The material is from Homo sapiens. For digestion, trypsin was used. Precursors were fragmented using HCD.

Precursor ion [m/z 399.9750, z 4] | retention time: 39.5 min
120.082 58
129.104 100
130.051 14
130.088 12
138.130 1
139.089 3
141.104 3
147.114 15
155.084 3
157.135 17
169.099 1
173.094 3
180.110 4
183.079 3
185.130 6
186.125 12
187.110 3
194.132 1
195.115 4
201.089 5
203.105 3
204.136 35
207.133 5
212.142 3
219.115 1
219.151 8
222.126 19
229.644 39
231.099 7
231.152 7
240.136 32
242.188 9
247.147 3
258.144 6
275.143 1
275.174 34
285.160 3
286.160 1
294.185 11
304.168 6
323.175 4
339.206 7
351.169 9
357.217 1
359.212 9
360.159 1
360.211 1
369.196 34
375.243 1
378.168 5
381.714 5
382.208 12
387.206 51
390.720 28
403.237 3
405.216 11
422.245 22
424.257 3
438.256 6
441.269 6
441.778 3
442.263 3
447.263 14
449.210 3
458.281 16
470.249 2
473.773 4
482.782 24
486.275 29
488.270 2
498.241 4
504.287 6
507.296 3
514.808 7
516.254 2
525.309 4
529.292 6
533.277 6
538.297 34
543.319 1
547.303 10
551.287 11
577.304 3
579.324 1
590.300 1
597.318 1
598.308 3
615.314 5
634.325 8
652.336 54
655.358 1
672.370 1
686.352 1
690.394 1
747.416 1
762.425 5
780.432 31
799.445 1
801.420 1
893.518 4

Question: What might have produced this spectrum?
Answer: EKFVEALKTEFAGK
Certainty: 99%

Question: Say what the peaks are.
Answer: y1 147.114, y2 204.136, y3 275.174, y4 422.245, y5 551.287, y6 652.336, y7 780.432, y7²⁺ 390.720, y8 893.518, y8²⁺ 447.263, y9²⁺ 482.782, y10²⁺ 547.303, b2 258.144, b3 405.216, b4 504.287, y1-H2O 129.104, y1-NH3 130.088, y2-H2O 186.125, y2-NH3 187.110, y5-H2O 533.277, y6-H2O 634.325, y7-H2O 762.425, y7-H2O²⁺ 381.714, y7-NH3²⁺ 382.208, y8-H2O²⁺ 438.256, y9-H2O²⁺ 473.773, y10-H2O²⁺ 538.297, b2-H2O 240.136, b3-H2O 387.206, b4-H2O 486.275, b5-H2O 615.314, b6-H2O 686.352, b7-H2O 799.445, b10-H2O²⁺ 579.324, internal-AL-CO 157.135, internal-EA-CO 173.094, internal-EA-H2O 183.079, internal-AL 185.130, internal-EA 201.089, internal-TE-CO 203.105, internal-FA 219.115, internal-FV-CO 219.151, internal-TE 231.099, internal-LK 242.188, internal-FV 247.147, internal-TEF-H2O 360.159, internal-KFV 375.243, internal-TEF 378.168, internal-TEFA 449.210, immonium F 120.082

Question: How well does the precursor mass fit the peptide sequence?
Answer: A theoretical m/z of 399.9713 puts the error at +9.4 ppm.

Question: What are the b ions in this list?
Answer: b2, b3 and b4.